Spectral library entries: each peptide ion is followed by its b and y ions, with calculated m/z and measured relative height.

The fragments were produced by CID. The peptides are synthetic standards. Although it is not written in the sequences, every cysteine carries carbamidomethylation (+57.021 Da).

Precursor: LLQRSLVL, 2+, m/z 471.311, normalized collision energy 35
	227.175  10 [b2]
	231.170  21 [y2]
	299.687  2 [b5(2+)]
	355.234  3 [b3]
	356.229  11 [b6(2+)]
	358.227  3 [y6(2+)]
	405.763  100 [b7(2+)]
	414.769  5 [y7(2+)]
	431.286  2 [y4]
	511.335  5 [b4]
	587.388  6 [y5]
	598.367  2 [b5]
	711.451  45 [b6]
	715.446  32 [y6]
	810.520  45 [b7]
	828.530  2 [y7]

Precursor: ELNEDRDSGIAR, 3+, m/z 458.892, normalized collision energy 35
	175.119  2 [y1]
	180.124  2 [y3(2+)]
	208.634  4 [y4(2+)]
	243.134  4 [b2]
	246.156  31 [y2]
	252.150  8 [y5(2+)]
	309.664  2 [y6(2+)]
	359.240  18 [y3]
	387.714  15 [y7(2+)]
	416.262  46 [y4]
	436.691  5 [b7(2+)]
	445.228  100 [y8(2+)]
	480.207  1 [b8(2+)]
	503.294  11 [y5]
	509.749  26 [y9(2+)]
	566.771  47 [y10(2+)]
	618.321  6 [y6]

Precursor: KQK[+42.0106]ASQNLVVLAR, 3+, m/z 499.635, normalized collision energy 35
	175.119  2 [y1]
	229.658  2 [y4(2+)]
	246.156  7 [y2]
	257.161  1 [b2]
	279.192  5 [y5(2+)]
	335.734  2 [y6(2+)]
	357.201  3 [b6(2+)]
	359.240  12 [y3]
	392.756  3 [y7(2+)]
	414.222  10 [b7(2+)]
	427.266  5 [b3]
	456.785  15 [y8(2+)]
	458.309  74 [y4]
	470.764  100 [b8(2+)]
	520.298  42 [b9(2+)]
	535.819  3 [y10(2+)]
	557.377  70 [y5]
	569.833  11 [b10(2+)]
	585.336  2 [b5]
	620.872  2 [y11(2+)]
	626.375  11 [b11(2+)]
	661.893  2 [b12(2+)]
	670.461  5 [y6]
	684.902  4 [y12(2+)]
	713.394  5 [b6]
	784.504  5 [y7]
	827.437  3 [b7]
	912.562  4 [y8]
	940.521  3 [b8]

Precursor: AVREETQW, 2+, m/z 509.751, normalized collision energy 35
	205.097  30 [y1]
	327.214  4 [b3]
	333.156  4 [y2]
	407.706  9 [b7(2+)]
	434.203  5 [y3]
	456.257  2 [b4]
	474.233  2 [y7(2+)]
	585.299  10 [b5]
	686.347  15 [b6]
	692.289  3 [y5]
	814.405  100 [b7]
	848.390  6 [y6]

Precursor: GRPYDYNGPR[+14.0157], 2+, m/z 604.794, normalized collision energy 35
	189.135  2 [y1]
	214.130  17 [b2]
	286.187  3 [y2]
	343.209  5 [y3]
	376.672  4 [b6(2+)]
	449.706  1 [y7(2+)]
	457.252  4 [y4]
	462.204  1 [b8(2+)]
	474.246  4 [b4]
	498.233  34 [y8(2+)]
	510.730  3 [b9(2+)]
	576.283  3 [y9(2+)]
	589.273  100 [b5]
	620.315  93 [y5]
	735.342  14 [y6]
	752.336  3 [b6]
	866.379  7 [b7]
	898.405  6 [y7]
	923.401  9 [b8]
	995.458  89 [y8]
	1020.453  7 [b9]

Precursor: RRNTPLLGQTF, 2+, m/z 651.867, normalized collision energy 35
	267.134  23 [y2]
	313.210  19 [b2]
	369.722  10 [b6(2+)]
	395.193  4 [y3]
	426.264  19 [b7(2+)]
	427.252  10 [b3]
	452.214  4 [y4]
	454.775  19 [b8(2+)]
	518.804  42 [b9(2+)]
	528.300  17 [b4]
	565.298  15 [y5]
	569.328  100 [b10(2+)]
	573.817  4 [y10(2+)]
	625.353  15 [b5]
	678.382  2 [y6]
	738.437  4 [b6]
	775.435  29 [y7]
	851.521  2 [b7]
	876.483  12 [y8]
	908.542  4 [b8]
	990.525  6 [y9]
	1036.601  8 [b9]
	1137.649  4 [b10]
	1146.627  4 [y10]

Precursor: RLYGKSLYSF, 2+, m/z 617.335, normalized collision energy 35
	253.118  38 [y2]
	270.192  19 [b2]
	353.206  5 [b6(2+)]
	409.748  14 [b7(2+)]
	416.182  26 [y3]
	433.256  35 [b3]
	482.742  38 [y8(2+)]
	490.277  20 [b4]
	491.279  42 [b8(2+)]
	529.266  4 [y4]
	534.795  85 [b9(2+)]
	705.404  35 [b6]
	801.414  11 [y7]
	818.488  100 [b7]
	964.477  7 [y8]
	981.552  51 [b8]
	1068.584  4 [b9]
	1077.562  7 [y9]

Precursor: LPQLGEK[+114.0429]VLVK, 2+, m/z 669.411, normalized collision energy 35
	211.144  2 [b2]
	246.181  5 [y2]
	339.203  13 [b3]
	359.265  6 [y3]
	443.771  2 [y7(2+)]
	452.287  10 [b4]
	458.334  6 [y4]
	490.282  2 [b8(2+)]
	500.313  1 [y8(2+)]
	509.308  3 [b5]
	546.824  5 [b9(2+)]
	564.343  7 [y9(2+)]
	596.358  4 [b10(2+)]
	612.869  100 [y10(2+)]
	638.351  9 [b6]
	700.472  12 [y5]
	829.514  7 [y6]
	880.489  5 [b7]
	886.536  52 [y7]
	979.557  9 [b8]
	999.620  24 [y8]
	1092.641  10 [b9]
	1127.678  11 [y9]
	1191.710  13 [b10]

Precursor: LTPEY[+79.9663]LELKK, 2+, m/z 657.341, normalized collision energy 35
	388.292  1 [y3]
	550.275  100 [y8(2+)]
	600.799  3 [y9(2+)]
	630.419  1 [y5]
	873.448  1 [y6]
	1099.543  9 [y8]